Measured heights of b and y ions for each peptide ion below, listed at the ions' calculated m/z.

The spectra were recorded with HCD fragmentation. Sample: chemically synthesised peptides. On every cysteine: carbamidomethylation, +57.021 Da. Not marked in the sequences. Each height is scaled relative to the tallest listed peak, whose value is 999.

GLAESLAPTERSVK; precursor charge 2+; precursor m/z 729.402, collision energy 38
147.113 <41> = y1
171.113 <331> = b2
242.150 <259> = b3
246.181 <4> = y2
333.213 <18> = y3
371.193 <37> = b4
408.732 <78> = y7++
444.251 <51> = y8++
458.225 <42> = b5
489.314 <105> = y4
544.309 <28> = y10++
608.830 <8> = y11++
618.357 <27> = y5
642.346 <39> = b7
644.349 <12> = y12++
719.405 <38> = y6
816.457 <999> = y7
887.495 <589> = y8
1000.579 <206> = y9
1087.611 <341> = y10
1212.622 <6> = b12
1216.653 <101> = y11
1287.690 <69> = y12

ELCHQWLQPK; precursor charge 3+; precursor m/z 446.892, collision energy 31
147.113 <250> = y1
244.166 <999> = y2
372.224 <78> = y3
468.756 <233> = y7++
485.308 <206> = y4
548.771 <177> = y8++
605.313 <35> = y9++
671.388 <134> = y5
799.446 <88> = y6

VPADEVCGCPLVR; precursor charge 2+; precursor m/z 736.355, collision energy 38
175.119 <281> = y1
197.128 <231> = b2
268.166 <53> = b3
274.187 <52> = y2
383.193 <95> = b4
387.271 <22> = y3
431.207 <8> = y7++
484.324 <296> = y4
512.235 <186> = b5
611.304 <11> = b6
644.355 <75> = y5
686.821 <70> = y12++
701.376 <432> = y6
861.407 <999> = y7
960.475 <460> = y8
988.386 <5> = b9
1089.518 <316> = y9
1204.545 <421> = y10
1275.582 <458> = y11
1372.635 <79> = y12

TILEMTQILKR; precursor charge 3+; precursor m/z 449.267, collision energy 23
175.119 <9> = y1
215.139 <146> = b2
265.195 <1> = y4++
303.214 <6> = y2
328.223 <10> = b3
329.224 <3> = y5++
379.748 <9> = y6++
416.298 <10> = y3
445.268 <64> = y7++
457.266 <3> = b4
509.789 <120> = y8++
529.382 <10> = y4
566.331 <999> = y9++
622.873 <28> = y10++
657.441 <8> = y5
689.354 <1> = b6
758.488 <17> = y6
889.529 <20> = y7
1018.571 <4> = y8

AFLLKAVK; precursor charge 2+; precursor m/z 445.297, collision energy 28
147.113 <999> = y1
219.113 <565> = b2
332.197 <272> = b3
336.244 <360> = y6++
409.779 <523> = y7++
558.397 <558> = y5
671.481 <841> = y6

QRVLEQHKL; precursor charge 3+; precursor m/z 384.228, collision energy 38
132.102 <93> = y1
143.087 <47> = b2++
192.621 <23> = b3++
199.132 <39> = y3++
260.197 <355> = y2
285.167 <999> = b2
384.235 <560> = b3
397.256 <219> = y3
446.243 <24> = b7++
497.319 <256> = b4
525.314 <16> = y4
626.362 <328> = b5
654.357 <38> = y5
754.421 <85> = b6
767.441 <9> = y6
891.480 <12> = b7

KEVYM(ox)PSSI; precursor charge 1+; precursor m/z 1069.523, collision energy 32
258.145 <103> = b2
357.213 <220> = b3
403.219 <999> = y4
520.277 <292> = b4
550.254 <383> = y5
667.312 <817> = b5
851.397 <57> = b7
938.429 <101> = b8